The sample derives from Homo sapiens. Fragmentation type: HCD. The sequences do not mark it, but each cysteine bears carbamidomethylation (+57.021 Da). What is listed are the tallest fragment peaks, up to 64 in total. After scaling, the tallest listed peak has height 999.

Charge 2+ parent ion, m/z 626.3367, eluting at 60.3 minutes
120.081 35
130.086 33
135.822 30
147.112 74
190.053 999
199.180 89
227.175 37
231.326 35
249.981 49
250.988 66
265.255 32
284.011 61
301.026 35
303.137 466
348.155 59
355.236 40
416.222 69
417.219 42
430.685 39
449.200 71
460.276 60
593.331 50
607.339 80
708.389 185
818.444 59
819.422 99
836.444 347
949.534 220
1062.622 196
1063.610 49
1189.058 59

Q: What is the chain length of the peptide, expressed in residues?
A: Its length is 10 residues.

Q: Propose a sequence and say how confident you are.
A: [Acetyl]-M[Oxidation]LLQTFEAIK 99%

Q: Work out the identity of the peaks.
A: y1 = 147.112 | y4 = 460.276 | y5 = 607.339 | y6 = 708.389 | y7 = 836.444 | y8 = 949.534 | y9 = 1062.622 | b1 = 190.053 | b2 = 303.137 | b3 = 416.222 | y1-NH3 = 130.086 | y7-H2O = 818.444 | y7-NH3 = 819.422 | int LL-CO = 199.180 | int LL = 227.175 | int FEA = 348.155 | int LLQ = 355.236 | int TFEA = 449.200 | immonium F = 120.081

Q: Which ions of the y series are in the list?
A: y1, y4, y5, y6, y7, y8 and y9.

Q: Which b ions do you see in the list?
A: b1, b2 and b3.